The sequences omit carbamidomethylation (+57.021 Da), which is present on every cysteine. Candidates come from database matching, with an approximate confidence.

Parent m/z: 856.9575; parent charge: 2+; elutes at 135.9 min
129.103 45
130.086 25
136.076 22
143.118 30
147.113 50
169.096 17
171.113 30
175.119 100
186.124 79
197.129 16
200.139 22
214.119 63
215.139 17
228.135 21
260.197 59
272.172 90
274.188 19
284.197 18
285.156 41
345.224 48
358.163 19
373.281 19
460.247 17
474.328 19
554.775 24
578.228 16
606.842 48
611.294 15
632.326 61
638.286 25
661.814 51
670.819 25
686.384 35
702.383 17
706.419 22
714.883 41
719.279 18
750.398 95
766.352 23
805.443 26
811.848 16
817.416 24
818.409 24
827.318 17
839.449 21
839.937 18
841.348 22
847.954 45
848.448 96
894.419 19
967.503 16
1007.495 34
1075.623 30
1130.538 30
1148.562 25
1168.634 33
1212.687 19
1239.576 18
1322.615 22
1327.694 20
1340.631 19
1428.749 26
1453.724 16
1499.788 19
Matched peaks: 129.103 = y1-H2O, 130.086 = y1-NH3, 143.118 = internal-VA-CO, 147.113 = y1, 171.113 = internal-VA, 186.124 = a2, 197.129 = internal-LT-H2O, 214.119 = b2, 215.139 = internal-LT, 260.197 = y2, 285.156 = b3, 373.281 = y3, 474.328 = y4, 554.775 = b10++, 606.842 = y10++, 611.294 = b11-H2O++, 638.286 = b6, 661.814 = b12-H2O++, 670.819 = b12++, 706.419 = y6, 714.883 = y12++, 750.398 = y13++, 766.352 = b7, 847.954 = parent-H2O++, 848.448 = parent-NH3++, 894.419 = b8, 1007.495 = b9, 1075.623 = y9, 1212.687 = y10, 1239.576 = b11, 1322.615 = b12-H2O, 1327.694 = y11, 1340.631 = b12, 1428.749 = y12, 1453.724 = b13, 1499.788 = y13
Top hit: NVATDHQQLTMTILK (near certain)
Modifications: none; Theoretical neutral mass: 1711.8927 Da; Precursor mass error: +4.5 ppm; Matched intensity: 61%; Cleavages seen: 13 of 14; Observed mass: 1711.900 Da; Termini: one end was not made by the enzyme; Order not shown by the fragments: N1-V2

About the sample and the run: The proteins had been digested by trypsin. These are HCD spectra acquired on Q Exactive.